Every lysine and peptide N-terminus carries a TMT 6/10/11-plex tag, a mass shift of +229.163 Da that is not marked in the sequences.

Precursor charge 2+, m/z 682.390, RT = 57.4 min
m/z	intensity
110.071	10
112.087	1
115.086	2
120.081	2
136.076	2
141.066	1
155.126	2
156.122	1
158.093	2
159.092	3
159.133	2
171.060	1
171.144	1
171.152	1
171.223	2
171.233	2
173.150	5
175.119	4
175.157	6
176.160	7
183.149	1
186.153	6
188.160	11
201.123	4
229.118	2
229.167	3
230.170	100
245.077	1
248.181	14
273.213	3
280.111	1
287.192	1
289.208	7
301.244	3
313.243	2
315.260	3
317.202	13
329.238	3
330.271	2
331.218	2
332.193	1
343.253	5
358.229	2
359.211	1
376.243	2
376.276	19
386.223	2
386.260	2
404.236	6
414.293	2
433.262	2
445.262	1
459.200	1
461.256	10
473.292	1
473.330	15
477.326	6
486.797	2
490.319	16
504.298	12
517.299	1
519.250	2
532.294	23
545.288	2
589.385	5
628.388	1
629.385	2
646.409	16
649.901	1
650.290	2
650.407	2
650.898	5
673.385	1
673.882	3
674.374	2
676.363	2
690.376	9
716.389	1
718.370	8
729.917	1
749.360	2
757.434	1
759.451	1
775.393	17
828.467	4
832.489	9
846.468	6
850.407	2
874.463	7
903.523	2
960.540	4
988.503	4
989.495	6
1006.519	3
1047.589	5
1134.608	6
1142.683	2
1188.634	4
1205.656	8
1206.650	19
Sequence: SSGAWGVNK
Estimated probability: 99%
Molecular formula: C55[13C]8H100N14[15N]2O17 | Matched intensity: 56% | Backbone bonds with an ion: 8 of 8 | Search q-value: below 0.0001 | Taxon: Homo sapiens
Matched peaks: [(376.28, "y1"), (490.32, "y2"), (589.39, "y3"), (646.41, "y4"), (832.49, "y5"), (903.52, "y6"), (960.54, "y7"), (317.20, "b1"), (404.24, "b2"), (461.26, "b3"), (532.29, "b4"), (718.37, "b5"), (775.39, "b6"), (874.46, "b7"), (988.50, "b8"), (473.29, "y2-17"), (629.39, "y4-17"), (386.22, "b2-18"), (289.21, "a1"), (376.24, "a2"), (433.26, "a3"), (504.30, "a4"), (690.38, "a5"), (846.47, "a7"), (673.39, "p-18^2"), (673.88, "p-17^2"), (159.09, "imm. W"), (230.17, "tag ion")]

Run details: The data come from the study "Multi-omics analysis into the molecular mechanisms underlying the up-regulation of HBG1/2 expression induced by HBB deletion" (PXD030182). The analysed material came from Homo sapiens. Recorded for this sample: strain: HUDEP2; material: cells; mixed conditions: wild type and HBB knockout. For digestion, trypsin was used. These are HCD spectra acquired on LTQ Orbitrap.